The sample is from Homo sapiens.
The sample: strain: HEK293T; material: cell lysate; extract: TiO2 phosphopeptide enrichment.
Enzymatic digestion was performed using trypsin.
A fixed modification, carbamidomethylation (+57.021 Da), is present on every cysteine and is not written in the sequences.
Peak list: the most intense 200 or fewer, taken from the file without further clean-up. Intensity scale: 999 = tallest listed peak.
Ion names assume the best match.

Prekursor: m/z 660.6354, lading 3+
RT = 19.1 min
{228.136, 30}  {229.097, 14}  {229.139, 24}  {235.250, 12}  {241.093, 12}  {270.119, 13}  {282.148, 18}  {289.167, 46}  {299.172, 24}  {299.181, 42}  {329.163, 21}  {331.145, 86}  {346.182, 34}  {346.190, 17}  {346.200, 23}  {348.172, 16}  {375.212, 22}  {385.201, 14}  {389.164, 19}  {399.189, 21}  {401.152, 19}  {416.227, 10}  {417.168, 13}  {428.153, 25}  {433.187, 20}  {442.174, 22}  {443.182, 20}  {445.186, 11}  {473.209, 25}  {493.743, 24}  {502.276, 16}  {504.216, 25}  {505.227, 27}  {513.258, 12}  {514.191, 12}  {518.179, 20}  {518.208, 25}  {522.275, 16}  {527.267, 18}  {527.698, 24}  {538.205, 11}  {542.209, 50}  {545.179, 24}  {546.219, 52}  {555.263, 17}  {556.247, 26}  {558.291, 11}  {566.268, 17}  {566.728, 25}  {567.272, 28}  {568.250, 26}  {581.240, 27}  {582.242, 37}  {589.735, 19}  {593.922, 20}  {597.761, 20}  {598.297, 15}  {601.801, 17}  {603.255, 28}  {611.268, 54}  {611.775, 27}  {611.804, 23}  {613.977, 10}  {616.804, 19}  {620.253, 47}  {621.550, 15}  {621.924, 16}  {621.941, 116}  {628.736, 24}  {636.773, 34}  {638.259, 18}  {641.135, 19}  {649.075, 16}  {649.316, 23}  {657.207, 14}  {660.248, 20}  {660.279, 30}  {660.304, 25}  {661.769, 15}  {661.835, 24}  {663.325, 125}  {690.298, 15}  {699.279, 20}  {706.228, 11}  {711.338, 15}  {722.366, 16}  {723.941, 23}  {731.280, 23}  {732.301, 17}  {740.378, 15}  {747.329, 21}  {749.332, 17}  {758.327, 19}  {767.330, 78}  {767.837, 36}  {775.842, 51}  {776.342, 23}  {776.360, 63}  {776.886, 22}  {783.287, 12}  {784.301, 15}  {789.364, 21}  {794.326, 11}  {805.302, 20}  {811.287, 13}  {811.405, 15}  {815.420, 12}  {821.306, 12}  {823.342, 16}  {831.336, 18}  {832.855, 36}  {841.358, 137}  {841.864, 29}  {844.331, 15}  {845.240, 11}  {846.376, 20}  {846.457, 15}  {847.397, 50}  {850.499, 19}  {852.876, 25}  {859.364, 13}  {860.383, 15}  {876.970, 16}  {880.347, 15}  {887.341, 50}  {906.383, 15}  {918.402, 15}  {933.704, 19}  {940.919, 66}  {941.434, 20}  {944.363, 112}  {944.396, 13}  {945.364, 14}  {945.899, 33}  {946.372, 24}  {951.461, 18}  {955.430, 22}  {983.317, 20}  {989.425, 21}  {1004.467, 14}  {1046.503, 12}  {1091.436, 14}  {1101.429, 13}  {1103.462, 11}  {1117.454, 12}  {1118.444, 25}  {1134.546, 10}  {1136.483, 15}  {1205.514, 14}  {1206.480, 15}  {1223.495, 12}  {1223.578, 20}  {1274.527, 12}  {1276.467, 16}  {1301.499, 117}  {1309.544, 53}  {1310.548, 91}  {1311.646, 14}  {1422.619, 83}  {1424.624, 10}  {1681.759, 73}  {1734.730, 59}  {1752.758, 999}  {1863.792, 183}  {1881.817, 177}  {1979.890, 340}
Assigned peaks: 505.227 -> y4; 620.253 -> y5; 568.250 -> y9++; 1309.544 -> y11; 1422.619 -> y12; 775.842 -> y13++; 841.358 -> y14++; 1752.758 -> y15; 940.919 -> y16++; 228.136 -> b2; 299.172 -> b3; 852.876 -> b15++; 731.280 -> y6-H2O; 989.425 -> y8-NH3; 1117.454 -> y9-H2O; 1118.444 -> y9-NH3; 603.255 -> y10-NH3++; 767.330 -> y13-NH3++; 832.855 -> y14-NH3++; 1734.730 -> y15-H2O; 1863.792 -> y16-NH3; 282.148 -> b3-NH3; 740.378 -> b7-H2O; 1979.890 -> prec; 331.145 -> internal-QAM; 767.837 -> y13-NH3++ iso1; 776.342 -> y13++ iso1; 841.864 -> y14++ iso1
Plausible peptides: {"VQAMQISSEKEEDDNEK": 0.99}
Modified residues: none
Molecular formula: C79H130N22O35S
Mass error: +2.7 ppm
Explained intensity: 43%
Cleavages seen: 10 of 16
Source protein: Protein CDV3 homolog (CDV3, Q9UKY7)
Location: 100-116
Taxon: Homo sapiens
Neutral mass: 1978.884 Da
Residues whose order the peaks leave open: E9-E12, D14-N15, E16-K17